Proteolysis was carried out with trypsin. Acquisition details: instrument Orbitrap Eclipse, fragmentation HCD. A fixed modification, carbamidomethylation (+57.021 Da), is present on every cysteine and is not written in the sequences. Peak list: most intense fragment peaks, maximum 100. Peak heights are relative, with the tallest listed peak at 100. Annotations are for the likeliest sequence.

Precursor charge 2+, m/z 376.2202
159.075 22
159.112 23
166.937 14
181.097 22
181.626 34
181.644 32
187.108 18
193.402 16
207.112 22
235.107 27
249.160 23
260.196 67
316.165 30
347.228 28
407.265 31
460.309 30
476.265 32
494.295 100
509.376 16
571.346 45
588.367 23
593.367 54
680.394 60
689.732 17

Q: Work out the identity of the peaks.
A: y(2) (260.196) | y(3) (407.265) | y(4) (494.295) | y(5) (593.367) | y(6) (680.394) | b(2) (159.075) | SV-CO internal (159.112) | SV internal (187.108) | SF-CO internal (207.112) | SF internal (235.107)

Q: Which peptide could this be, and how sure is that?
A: ASVSFLK
Posterior probability: 99%

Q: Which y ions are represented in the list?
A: y2, y3, y4, y5 and y6.